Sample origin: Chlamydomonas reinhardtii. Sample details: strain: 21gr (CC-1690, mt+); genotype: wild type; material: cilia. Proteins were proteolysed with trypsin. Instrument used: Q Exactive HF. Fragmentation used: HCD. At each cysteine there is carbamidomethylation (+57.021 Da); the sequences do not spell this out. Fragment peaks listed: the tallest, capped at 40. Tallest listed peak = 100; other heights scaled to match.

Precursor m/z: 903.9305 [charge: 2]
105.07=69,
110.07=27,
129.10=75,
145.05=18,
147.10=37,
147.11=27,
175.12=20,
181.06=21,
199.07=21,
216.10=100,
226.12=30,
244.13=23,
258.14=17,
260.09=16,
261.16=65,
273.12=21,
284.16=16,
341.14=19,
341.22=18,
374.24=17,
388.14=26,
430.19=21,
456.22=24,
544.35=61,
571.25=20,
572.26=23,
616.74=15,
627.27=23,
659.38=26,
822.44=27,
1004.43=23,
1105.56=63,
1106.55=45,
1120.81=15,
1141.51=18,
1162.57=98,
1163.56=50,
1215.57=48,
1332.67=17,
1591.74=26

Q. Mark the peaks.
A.
- 147.11: y1
- 261.16: y2
- 374.24: y3
- 544.35: y5
- 659.38: y6
- 822.44: y7
- 1105.56: y10
- 1162.57: y11
- 1332.67: y13
- 1591.74: y16
- 216.10: b2
- 273.12: b3
- 388.14: b4
- 129.10: y1-H2O
- 244.13: y2-NH3
- 199.07: b2-NH3
- 627.27: b7-H2O
- 258.14: int SGL
- 260.09: int GDS
- 341.14: int GPGE
- 341.22: int LLN

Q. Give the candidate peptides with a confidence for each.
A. SQGDSGLGPGEYDGLLNK
Confidence in the match: 0.99

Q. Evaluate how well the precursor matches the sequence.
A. Compared with the calculated m/z (903.9289), the error amounts to +1.8 ppm.

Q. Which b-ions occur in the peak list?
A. b2, b3 and b4.